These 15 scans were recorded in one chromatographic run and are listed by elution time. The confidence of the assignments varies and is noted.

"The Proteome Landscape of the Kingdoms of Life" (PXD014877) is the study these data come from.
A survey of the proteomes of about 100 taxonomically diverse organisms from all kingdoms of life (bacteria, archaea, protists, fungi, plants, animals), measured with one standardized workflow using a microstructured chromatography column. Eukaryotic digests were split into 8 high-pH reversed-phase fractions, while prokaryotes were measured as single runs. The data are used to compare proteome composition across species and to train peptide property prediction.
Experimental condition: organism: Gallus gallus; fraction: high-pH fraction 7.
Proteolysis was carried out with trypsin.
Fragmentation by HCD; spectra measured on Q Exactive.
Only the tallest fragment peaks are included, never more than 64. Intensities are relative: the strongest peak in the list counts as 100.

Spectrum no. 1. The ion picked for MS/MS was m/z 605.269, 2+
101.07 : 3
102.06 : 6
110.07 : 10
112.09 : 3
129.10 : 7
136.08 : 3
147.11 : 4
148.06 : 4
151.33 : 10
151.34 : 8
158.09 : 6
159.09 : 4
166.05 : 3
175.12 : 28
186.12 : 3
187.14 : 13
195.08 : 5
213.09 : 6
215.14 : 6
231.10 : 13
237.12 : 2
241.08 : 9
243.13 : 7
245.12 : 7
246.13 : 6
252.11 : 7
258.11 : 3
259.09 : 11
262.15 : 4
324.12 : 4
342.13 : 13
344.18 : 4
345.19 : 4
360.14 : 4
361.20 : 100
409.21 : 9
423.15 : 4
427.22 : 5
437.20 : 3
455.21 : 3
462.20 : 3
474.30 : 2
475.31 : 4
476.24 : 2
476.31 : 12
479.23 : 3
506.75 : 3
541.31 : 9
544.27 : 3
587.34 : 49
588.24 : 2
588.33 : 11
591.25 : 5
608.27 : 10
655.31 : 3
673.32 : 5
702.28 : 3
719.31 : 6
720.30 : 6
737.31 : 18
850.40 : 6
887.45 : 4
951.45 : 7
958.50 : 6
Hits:
  EETIEK(+57.02)M(+15.99)QE 0.75
  another sequence or form 0.25
Neutral mass: 1208.523 Da
Ion assignments: y5 at 737.31, a2 at 231.10, b3-18 at 342.13, b2 at 259.09, y4 at 608.27, b2-18 at 241.08, y7 at 951.45, a1 at 102.06, y6 at 850.40, y5-18 at 719.31, y5-17 at 720.30, y5-64 at 673.32, y4-17 at 591.25, y7-64 at 887.45, b3 at 360.14, y1 at 148.06, y3 at 423.15, y2-18 at 258.11, imm Q at 101.07, b4-18 at 455.21, y4-64 at 544.27, int(EK(+57.02)M(+15.99)) at 462.20

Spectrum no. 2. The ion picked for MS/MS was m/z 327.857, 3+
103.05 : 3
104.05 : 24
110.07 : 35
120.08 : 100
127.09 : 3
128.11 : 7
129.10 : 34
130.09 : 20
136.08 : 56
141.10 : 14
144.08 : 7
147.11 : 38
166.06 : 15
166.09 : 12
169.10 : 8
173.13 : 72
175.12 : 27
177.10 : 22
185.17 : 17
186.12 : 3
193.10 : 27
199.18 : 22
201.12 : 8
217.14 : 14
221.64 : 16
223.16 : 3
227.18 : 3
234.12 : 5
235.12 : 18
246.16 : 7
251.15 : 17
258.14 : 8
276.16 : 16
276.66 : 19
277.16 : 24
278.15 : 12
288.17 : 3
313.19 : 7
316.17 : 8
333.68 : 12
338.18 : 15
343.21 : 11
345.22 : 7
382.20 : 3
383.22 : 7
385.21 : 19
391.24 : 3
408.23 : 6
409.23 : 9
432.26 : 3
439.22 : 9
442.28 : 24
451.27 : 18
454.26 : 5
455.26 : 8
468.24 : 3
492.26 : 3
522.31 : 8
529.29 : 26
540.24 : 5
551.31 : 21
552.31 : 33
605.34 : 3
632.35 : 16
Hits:
  VLHGPSLMK 0.85
  another sequence or form 0.15
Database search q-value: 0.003 | Neutral mass: 980.549 Da
Ion assignments: y1 at 147.11, imm H at 110.07, y1-18 at 129.10, imm M at 104.05, y1-17 at 130.09, y7(2+) at 385.21, a2 at 185.17, y6 at 632.35, y2 at 278.15, b8-18(2+) at 409.23, y3 at 391.24

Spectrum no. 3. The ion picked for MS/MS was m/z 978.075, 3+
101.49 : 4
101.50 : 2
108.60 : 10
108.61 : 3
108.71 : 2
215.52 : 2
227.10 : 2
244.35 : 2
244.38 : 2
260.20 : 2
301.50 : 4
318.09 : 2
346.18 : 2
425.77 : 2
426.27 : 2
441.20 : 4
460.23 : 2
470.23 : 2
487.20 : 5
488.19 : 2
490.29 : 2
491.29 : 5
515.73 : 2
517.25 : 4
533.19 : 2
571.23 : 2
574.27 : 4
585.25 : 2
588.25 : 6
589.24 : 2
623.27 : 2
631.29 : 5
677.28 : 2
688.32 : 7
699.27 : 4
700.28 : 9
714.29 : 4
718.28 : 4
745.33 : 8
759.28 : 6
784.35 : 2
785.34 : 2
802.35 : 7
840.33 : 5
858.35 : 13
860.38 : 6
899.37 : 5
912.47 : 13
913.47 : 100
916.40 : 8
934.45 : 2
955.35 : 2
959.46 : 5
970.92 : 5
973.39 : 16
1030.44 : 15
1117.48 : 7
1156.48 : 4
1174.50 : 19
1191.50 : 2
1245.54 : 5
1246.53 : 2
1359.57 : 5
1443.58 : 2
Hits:
  ASDDSGPEVDPETAAENAGSGGGGGGGGGGGGGGGR picked at isotope +2 0.99
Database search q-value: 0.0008 | Protein: RING-type E3 ubiquitin transferase (A0A8V0X9J9) | Protein positions: 277-312 | Protein's organism: Gallus gallus | Neutral mass: 2931.203 Da (M+2 peak)
Ion assignments: y18 at 1174.50, b10 at 973.39, y16 at 1030.44, b9 at 858.35, y11 at 745.33, y14 at 916.40, y12 at 802.35, y17 at 1117.48, y10 at 688.32, b8 at 759.28, b9-18 at 840.33, y14-17 at 899.37, y20 at 1359.57, y19 at 1245.54, y9 at 631.29, y26-17(2+) at 970.92, int(PEVD) at 441.20, y7 at 517.25, y18-18 at 1156.48, y8 at 574.27, int(PETAA) at 470.23, b6 at 533.19, y19(2+) at 623.27, y16(2+) at 515.73, int(PE) at 227.10, y12-17 at 785.34, int(SDD) at 318.09, y6 at 460.23, y4 at 346.18, b10-18 at 955.35

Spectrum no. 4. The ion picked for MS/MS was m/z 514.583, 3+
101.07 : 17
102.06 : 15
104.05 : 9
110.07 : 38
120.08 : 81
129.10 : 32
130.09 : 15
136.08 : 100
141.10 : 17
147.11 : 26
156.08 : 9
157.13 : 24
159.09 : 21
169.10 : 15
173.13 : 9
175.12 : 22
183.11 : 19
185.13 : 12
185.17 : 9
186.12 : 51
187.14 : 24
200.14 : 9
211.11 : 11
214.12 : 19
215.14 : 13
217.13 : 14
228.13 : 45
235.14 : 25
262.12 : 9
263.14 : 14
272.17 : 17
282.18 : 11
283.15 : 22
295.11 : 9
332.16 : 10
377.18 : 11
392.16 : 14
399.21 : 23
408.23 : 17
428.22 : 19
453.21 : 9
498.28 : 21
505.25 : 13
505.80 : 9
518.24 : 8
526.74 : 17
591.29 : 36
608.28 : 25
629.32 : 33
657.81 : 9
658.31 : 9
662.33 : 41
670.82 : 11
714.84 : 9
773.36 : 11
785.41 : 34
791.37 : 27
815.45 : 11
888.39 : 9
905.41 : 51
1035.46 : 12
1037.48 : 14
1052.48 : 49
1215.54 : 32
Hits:
  INVYFNEAYSH(+57.02)K 0.75
  another sequence or form 0.25
Neutral mass: 1540.727 Da
Ion assignments: imm Y at 136.08, imm F at 120.08, y7 at 905.41, int(NV-28) at 186.12, y8 at 1052.48, b2 at 228.13, y5 at 662.33, imm H at 110.07, y4 at 591.29, y9 at 1215.54, y1-18 at 129.10, y6 at 791.37, y1 at 147.11, int(VY-28) at 235.14, y9(2+) at 608.28, y3 at 428.22, int(NV) at 214.12, y8(2+) at 526.74, imm E at 102.06, y1-17 at 130.09, int(VY) at 263.14, y8-17 at 1035.46, int(NVY) at 377.18, y6-18 at 773.36, b2-17 at 211.11, a2 at 200.14, y11(2+) at 714.84, y10(2+) M+1 at 658.31, y7(2+) at 453.21, int(FN) at 262.12, y7-17 at 888.39, y10(2+) at 657.81, y8-17(2+) at 518.24

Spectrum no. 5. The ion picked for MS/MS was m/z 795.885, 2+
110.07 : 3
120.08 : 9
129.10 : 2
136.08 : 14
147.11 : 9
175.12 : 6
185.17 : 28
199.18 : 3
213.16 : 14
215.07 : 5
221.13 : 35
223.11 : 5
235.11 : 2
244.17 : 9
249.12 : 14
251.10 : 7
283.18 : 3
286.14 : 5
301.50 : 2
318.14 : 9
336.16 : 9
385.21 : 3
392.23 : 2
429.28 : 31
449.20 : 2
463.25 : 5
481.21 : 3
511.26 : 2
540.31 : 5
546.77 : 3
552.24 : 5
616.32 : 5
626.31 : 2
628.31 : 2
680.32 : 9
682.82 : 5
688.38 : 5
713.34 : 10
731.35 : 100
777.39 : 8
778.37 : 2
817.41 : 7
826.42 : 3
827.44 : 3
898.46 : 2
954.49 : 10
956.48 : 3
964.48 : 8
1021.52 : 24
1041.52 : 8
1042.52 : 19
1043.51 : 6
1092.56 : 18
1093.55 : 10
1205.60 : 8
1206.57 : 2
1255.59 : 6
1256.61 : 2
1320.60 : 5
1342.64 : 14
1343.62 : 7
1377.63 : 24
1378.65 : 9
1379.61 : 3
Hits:
  TFSYAGFEMQPK(+57.02)K 0.75
  another sequence or form 0.25
Neutral mass: 1589.755 Da
Ion assignments: a2 at 221.13, y3 at 429.28, y8 at 1021.52, y9 at 1092.56, b2 at 249.12, imm Y at 136.08, y11 at 1342.64, b3 at 336.16, b3-18 at 318.14, y1 at 147.11, imm F at 120.08, y7 at 964.48, y6 at 817.41, y10 at 1255.59, b5-18 at 552.24, y5 at 688.38, y4-17 at 540.31, y9(2+) at 546.77, b4-18 at 481.21, y10(2+) at 628.31, y1-18 at 129.10, y8(2+) at 511.26

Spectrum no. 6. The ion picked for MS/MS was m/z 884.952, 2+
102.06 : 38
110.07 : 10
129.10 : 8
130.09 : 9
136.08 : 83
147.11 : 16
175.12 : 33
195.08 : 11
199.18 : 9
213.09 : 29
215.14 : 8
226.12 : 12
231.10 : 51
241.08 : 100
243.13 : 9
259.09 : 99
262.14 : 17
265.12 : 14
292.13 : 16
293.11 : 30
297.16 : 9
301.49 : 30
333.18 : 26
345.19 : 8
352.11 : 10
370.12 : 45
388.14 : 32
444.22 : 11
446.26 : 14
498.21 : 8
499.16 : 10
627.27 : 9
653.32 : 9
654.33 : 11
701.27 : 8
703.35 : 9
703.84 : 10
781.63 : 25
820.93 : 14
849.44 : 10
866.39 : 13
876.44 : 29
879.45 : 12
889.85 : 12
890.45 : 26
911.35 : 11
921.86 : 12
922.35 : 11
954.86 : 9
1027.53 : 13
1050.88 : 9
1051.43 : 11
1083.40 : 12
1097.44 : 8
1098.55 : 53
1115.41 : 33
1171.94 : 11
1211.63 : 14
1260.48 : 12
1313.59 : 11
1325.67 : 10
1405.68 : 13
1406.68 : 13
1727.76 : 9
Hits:
  AGPFANIAHGNSSVLADK 0.99
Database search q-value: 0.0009 | Neutral mass: 1767.889 Da
Ion assignments: y11 at 1098.55, precursor-17(2+) at 876.44, y9 at 890.45, y3 at 333.18, y2 at 262.14, y1 at 147.11, y12 at 1211.63, y4 at 446.26, y16(2+) at 820.93, y10 at 1027.53, b9 at 879.45, b3 at 226.12, b5 at 444.22, b7-17 at 654.33, imm H at 110.07, y17(2+) at 849.44, y13 at 1325.67, b14-18(2+) at 653.32, y1-17 at 130.09, y1-18 at 129.10

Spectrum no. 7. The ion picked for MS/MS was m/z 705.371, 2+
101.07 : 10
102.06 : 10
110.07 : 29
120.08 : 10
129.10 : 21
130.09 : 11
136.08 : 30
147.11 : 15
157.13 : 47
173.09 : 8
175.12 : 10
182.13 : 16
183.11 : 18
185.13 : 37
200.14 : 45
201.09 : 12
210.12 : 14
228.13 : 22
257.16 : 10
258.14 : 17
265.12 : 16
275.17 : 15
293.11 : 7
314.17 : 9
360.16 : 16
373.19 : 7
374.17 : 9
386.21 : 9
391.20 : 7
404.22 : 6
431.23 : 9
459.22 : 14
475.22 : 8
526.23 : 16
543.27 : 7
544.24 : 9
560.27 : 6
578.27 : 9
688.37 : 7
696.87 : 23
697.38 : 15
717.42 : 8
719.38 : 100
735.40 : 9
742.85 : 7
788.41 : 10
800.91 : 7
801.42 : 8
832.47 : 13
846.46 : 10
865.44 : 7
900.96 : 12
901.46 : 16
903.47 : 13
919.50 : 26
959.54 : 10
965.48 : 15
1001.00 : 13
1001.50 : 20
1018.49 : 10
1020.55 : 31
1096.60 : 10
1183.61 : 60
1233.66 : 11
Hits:
  GAVSLGHPIGMSGAR 0.30
  QVYDAIGMRDIK picked at isotope +1 0.25
  another sequence or form 0.45
More than one peptide fits the precursor and some of the fragments.
Neutral mass: 1408.727 Da
Ion assignments (first sequence): b8 at 719.38, a3 at 200.14, imm H at 110.07, b3 at 228.13, int(AVS) at 258.14, b3-18 at 210.12, b9 at 832.47, a2 at 101.07, y8 at 788.41, y1 at 175.12, y6 at 578.27, y4-17 at 373.19

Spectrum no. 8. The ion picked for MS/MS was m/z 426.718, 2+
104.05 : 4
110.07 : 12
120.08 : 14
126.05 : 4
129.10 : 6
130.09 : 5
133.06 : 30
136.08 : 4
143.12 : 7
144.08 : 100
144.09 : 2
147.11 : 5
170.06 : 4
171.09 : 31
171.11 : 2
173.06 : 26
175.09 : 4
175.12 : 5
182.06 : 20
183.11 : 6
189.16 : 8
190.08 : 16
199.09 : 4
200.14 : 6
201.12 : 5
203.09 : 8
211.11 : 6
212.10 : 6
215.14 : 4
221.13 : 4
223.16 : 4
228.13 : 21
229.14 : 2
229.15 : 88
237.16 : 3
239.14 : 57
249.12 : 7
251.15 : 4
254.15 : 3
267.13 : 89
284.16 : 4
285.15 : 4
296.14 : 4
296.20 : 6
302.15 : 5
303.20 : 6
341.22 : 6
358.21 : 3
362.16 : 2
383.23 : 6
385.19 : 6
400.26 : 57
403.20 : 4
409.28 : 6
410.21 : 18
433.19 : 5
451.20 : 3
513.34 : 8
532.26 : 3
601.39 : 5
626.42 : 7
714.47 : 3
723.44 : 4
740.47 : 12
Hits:
  MAVTFIGN 0.65
  another sequence or form 0.35
Neutral mass: 851.421 Da
Ion assignments: y1 at 133.06, y2-17 at 173.06, y2 at 190.08, imm F at 120.08, b2 at 203.09, b4-18 at 385.19, b3 at 302.15, a2 at 175.09, imm M at 104.05, b4 at 403.20, b5-18 at 532.26

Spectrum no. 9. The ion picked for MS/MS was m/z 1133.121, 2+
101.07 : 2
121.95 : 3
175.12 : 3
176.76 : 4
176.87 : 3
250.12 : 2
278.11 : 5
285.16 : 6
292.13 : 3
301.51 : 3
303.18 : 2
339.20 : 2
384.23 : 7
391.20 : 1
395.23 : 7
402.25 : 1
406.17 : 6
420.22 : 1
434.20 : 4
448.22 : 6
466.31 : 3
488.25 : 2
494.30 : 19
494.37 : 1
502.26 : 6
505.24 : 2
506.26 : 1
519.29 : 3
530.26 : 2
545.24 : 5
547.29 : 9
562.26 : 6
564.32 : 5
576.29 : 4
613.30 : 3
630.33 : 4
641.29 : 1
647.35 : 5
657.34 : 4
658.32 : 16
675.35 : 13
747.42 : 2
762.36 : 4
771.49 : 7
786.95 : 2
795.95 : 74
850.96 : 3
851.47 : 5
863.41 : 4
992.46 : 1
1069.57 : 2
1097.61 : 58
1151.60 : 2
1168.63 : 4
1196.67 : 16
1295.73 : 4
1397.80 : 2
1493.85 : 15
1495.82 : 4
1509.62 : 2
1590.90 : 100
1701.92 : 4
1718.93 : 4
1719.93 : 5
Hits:
  VGINYQPPTVVPGGDLAK(+57.02)VQR 0.70
  another sequence or form 0.30
Neutral mass: 2264.227 Da
Ion assignments: y15 at 1590.90, y15(2+) at 795.95, y10 at 1097.61, int(PPTVV) at 494.30, y11 at 1196.67, b6-17 at 658.32, y14 at 1493.85, b6 at 675.35, b5 at 547.29, y6 at 771.49, int(PPTV) at 395.23, b4 at 384.23, int(GIN) at 285.16, int(NYQ) at 406.17, int(GINY) at 448.22, int(NY) at 278.11, a6 at 647.35, y16-17(2+) at 851.47, y16-17 at 1701.92, y12 at 1295.73, b6-18 at 657.34, b11 at 1168.63, y1 at 175.12, int(YQ) at 292.13, b10 at 1069.57, y14(2+) at 747.42, b5-17 at 530.26, b11-17 at 1151.60, int(NY-28) at 250.12, imm Q at 101.07, y15-18(2+) at 786.95, y2 at 303.18, y3 at 402.25, int(INY) at 391.20

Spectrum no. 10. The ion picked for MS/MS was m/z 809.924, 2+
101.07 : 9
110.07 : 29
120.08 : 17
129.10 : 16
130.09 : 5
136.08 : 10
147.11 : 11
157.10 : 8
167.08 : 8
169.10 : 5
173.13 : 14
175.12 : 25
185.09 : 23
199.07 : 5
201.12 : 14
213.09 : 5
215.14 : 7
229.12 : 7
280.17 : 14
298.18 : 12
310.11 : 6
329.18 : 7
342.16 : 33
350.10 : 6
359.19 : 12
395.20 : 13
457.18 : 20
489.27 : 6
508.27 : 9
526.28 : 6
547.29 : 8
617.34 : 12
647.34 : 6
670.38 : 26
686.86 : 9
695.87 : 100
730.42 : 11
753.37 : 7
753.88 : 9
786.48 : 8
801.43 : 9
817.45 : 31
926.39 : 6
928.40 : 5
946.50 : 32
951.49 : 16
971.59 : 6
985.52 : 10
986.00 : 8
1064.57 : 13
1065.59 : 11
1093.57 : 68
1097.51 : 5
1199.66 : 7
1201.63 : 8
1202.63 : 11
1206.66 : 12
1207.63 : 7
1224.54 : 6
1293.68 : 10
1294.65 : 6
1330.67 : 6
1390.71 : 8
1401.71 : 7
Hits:
  LDPSIFESLQK(+57.02)ER 0.65
  LDPSIFESLQKE(+57.02)R 0.10
  another sequence or form 0.25
The doubt is over which residue is modified.
Neutral mass: 1617.833 Da
Ion assignments (first sequence): y11(2+) at 695.87, y8 at 1093.57, y7 at 946.50, y6 at 817.45, y1 at 175.12, int(PS) at 185.09, imm F at 120.08, a2 at 201.12, b4-18 at 395.20, y9 at 1206.66, y4 at 617.34, a3 at 298.18, y5 at 730.42, y10 at 1293.68, imm Q at 101.07, b5-18 at 508.27, y11-18(2+) at 686.86, int(PS-18) at 167.08, y11 at 1390.71, int(PS-28) at 157.10, y8(2+) at 547.29, b2 at 229.12, y12(2+) at 753.37, int(SLQ) at 329.18, y3 at 489.27, b5 at 526.28, y10(2+) at 647.34, int(DP) at 213.09

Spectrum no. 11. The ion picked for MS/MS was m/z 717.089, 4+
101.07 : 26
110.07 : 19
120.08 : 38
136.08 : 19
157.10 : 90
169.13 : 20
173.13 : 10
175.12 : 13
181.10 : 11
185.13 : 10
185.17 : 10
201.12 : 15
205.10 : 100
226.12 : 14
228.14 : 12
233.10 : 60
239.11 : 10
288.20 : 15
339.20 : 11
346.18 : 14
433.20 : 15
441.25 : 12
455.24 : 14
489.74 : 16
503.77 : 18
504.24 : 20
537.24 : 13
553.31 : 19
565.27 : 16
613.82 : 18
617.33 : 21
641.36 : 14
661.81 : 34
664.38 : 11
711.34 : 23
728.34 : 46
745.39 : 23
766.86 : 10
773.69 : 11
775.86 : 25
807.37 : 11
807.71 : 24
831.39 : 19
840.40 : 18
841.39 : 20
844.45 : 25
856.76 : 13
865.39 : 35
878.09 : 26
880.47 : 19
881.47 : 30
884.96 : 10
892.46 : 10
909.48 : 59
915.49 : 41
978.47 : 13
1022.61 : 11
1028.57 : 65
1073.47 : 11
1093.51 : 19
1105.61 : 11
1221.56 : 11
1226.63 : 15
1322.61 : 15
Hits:
  TMLVTHM(+15.99)QDLQEVTQDLHYENFR picked at isotope +1 0.95
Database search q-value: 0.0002 | Neutral mass: 2864.327 Da (M+1 peak)
Ion assignments: a2 at 205.10, b2 at 233.10, y5 at 728.34, imm F at 120.08, y6 at 865.39, y10(2+) at 661.81, y21(3+) at 878.09, imm Q at 101.07, y12(2+) at 775.86, y19(3+) M+1 at 807.71, y11(2+) at 711.34, imm Y at 136.08, imm H at 110.07, y8 at 1093.51, y13-17(2+) at 831.39, y20(3+) at 840.40, y4 at 565.27, y7(2+) at 489.74, y6(2+) at 433.20, int(VT) at 201.12, y10 at 1322.61, b3 at 346.18, y7 at 978.47, y1 at 175.12, b9(2+) at 537.24, b9 at 1073.47, y19(3+) at 807.37, y9 at 1221.56, y18(3+) at 773.69, int(TH) at 239.11, int(VT-28) at 173.13, y12-18(2+) at 766.86

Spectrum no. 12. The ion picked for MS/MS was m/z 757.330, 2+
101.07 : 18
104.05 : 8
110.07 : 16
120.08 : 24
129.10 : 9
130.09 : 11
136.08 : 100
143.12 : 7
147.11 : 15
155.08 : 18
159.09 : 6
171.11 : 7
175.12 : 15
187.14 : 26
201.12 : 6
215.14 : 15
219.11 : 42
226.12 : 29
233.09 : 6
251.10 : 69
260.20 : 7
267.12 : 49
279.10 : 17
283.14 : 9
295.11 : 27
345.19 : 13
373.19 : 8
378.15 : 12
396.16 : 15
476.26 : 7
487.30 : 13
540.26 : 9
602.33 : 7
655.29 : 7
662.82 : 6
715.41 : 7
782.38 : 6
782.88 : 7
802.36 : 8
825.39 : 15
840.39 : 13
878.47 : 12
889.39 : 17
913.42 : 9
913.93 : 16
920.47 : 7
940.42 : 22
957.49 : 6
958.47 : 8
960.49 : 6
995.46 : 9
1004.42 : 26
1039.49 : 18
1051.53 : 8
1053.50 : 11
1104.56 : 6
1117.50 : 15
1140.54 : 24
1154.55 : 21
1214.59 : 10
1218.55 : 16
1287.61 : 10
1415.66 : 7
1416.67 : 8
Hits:
  YMTLDSFDAM(+15.99)FR picked at isotope +1 0.99
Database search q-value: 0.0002 | Protein: Cytoplasmic FMR1-interacting protein (CYFIP1, E1BW56) | Protein positions: 815-826 | Protein's organism: Gallus gallus | Neutral mass: 1512.645 Da (M+1 peak)
Ion assignments: imm Y at 136.08, a2 at 267.12, b2 at 295.11, y8 at 1004.42, imm F at 120.08, y8-64 at 940.42, y10-64 at 1154.55, y7 at 889.39, y10 at 1218.55, y1 at 175.12, b3 at 396.16, y9 at 1117.50, y7-64 at 825.39, b3-18 at 378.15, y9-64 at 1053.50, y4 at 540.26, y6 at 802.36, imm M at 104.05, y5 at 655.29, y4-64 at 476.26

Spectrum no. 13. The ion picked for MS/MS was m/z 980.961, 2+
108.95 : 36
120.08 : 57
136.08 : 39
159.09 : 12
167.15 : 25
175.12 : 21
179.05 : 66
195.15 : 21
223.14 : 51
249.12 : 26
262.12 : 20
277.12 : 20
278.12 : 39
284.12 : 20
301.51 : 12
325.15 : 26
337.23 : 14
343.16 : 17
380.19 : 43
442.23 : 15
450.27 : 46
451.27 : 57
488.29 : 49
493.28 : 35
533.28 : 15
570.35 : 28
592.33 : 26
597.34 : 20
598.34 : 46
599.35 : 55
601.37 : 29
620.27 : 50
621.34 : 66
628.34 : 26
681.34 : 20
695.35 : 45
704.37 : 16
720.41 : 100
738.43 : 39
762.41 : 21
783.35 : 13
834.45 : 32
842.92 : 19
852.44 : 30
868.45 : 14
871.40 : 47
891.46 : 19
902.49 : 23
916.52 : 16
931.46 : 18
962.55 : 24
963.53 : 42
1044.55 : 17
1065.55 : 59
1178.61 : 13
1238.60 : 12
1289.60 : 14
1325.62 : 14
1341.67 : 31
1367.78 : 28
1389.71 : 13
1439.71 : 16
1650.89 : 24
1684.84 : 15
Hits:
  FEPPLFHPNVYPSGTVC(+57.02) 0.75
  another sequence or form 0.25
Neutral mass: 1959.907 Da
Ion assignments: y1 at 179.05, imm F at 120.08, y6 at 620.27, y2 at 278.12, imm Y at 136.08, b11 at 1341.67, a2 at 249.12, int(PPLFH) at 592.33, b2 at 277.12, y15(2+) at 842.92, int(PSGT) at 343.16, int(PSGTV) at 442.23, y15 at 1684.84, b7 at 868.45, b10 at 1178.61, y7 at 783.35

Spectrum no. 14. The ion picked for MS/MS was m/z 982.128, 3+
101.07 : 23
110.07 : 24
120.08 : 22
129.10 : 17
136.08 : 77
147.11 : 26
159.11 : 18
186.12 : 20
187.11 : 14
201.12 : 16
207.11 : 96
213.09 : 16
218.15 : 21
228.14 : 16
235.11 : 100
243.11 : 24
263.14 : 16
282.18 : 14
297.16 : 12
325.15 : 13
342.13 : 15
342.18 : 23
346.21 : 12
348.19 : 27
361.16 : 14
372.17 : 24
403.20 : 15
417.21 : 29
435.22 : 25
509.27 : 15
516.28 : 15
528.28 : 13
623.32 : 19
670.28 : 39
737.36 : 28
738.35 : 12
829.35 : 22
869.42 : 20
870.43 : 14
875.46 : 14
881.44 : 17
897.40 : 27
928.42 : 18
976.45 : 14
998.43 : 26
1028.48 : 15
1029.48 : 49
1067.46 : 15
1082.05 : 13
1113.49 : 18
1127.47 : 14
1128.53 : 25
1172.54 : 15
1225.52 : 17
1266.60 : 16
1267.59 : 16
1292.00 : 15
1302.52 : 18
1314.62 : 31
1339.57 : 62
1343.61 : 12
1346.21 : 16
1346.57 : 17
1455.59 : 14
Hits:
  YAHPIDIAM(+15.99)IDTNENTVTVC(+57.02)MDYIK picked at isotope +1 0.90
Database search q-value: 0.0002 | Neutral mass: 2943.362 Da (M+1 peak)
Ion assignments: b2 at 235.11, a2 at 207.11, imm Y at 136.08, y8 at 1029.48, y1 at 147.11, y9 at 1128.53, imm H at 110.07, b3 at 372.17, y6 at 829.35, y7 at 928.42, b8 at 881.44, y1-18 at 129.10, y20-18(2+) at 1172.54, y18(2+) at 1067.46, b9 at 1028.48, y11 at 1343.61

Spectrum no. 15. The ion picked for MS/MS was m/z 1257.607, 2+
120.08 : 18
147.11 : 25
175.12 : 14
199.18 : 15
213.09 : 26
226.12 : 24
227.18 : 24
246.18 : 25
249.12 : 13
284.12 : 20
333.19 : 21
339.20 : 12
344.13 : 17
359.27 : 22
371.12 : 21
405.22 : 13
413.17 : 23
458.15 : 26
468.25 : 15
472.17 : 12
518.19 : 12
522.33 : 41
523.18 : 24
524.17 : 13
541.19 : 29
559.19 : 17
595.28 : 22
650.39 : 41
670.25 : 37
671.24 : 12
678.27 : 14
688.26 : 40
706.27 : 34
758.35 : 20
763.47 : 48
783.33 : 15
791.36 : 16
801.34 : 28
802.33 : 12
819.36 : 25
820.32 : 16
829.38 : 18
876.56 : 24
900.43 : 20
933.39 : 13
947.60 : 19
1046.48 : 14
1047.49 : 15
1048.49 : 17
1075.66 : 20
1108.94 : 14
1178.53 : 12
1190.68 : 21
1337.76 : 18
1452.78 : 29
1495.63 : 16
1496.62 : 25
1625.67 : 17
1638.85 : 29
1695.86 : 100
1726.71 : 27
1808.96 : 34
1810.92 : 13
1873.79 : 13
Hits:
  STN(-17.03)GDTFLGGEDFDQALLQYIVK 0.70
  another sequence or form 0.30
Neutral mass: 2513.199 Da
Ion assignments: y15 at 1695.86, y6 at 763.47, y5 at 650.39, y4 at 522.33, b7-18 at 688.26, y16 at 1808.96, b7 at 706.27, y14 at 1638.85, b6-18 at 541.19, y12 at 1452.78, b8-18 at 801.34, b5 at 458.15, y2 at 246.18, y1 at 147.11, b8 at 819.36, y7 at 876.56, int(LL) at 227.18, y3 at 359.27, int(TN(-17.03)GD) at 371.12, y10 at 1190.68, y9 at 1075.66, y8 at 947.60, imm F at 120.08, y11 at 1337.76, b6 at 559.19, a8 at 791.36, int(LL-28) at 199.18, int(LQY) at 405.22, b10 at 933.39, int(TF) at 249.12, b8-17 at 802.33